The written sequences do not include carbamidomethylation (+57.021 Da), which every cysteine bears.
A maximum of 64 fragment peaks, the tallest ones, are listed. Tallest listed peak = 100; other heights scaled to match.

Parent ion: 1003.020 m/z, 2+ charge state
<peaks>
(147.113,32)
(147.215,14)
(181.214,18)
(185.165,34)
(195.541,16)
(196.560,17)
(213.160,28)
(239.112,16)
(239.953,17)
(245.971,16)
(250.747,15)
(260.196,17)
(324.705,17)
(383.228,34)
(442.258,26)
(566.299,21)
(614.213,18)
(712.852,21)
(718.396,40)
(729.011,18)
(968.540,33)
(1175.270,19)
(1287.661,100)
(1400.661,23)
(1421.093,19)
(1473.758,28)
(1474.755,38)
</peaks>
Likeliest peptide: VLSTMSVGFDHLSLEELK
Certainty: strong
Mods: none
Theoretical neutral mass: 2004.0238 Da
Matched intensity: 41%
Backbone bonds with an ion: 6 of 17
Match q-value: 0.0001
From protein: Glyoxylate reductase/hydroxypyruvate reductase (grhprb, A0A671UDP4)
Location: 108-125
Protein's organism: Sparus aurata
Precursor neutral mass: 2004.025 Da
Residues the ladder does not order: V1-L2, S3-M5, S6-D10, H11-L12, S13-E16
Fragment ions:
<peaks>
(147.113,32) y1
(147.215,14) n/a
(181.214,18) n/a
(185.165,34) a2
(195.541,16) n/a
(196.560,17) n/a
(213.160,28) b2
(239.112,16) n/a
(239.953,17) n/a
(245.971,16) n/a
(250.747,15) n/a
(260.196,17) y2
(324.705,17) n/a
(383.228,34) b4-H2O
(442.258,26) n/a
(566.299,21) n/a
(614.213,18) n/a
(712.852,21) n/a
(718.396,40) y6
(729.011,18) n/a
(968.540,33) y8
(1175.270,19) n/a
(1287.661,100) n/a
(1400.661,23) n/a
(1421.093,19) n/a
(1473.758,28) y13
(1474.755,38) y13 13C
</peaks>

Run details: Material from Sparus aurata was analysed. The protein sample was treated with trypsin for digestion. MS instrument: Q Exactive.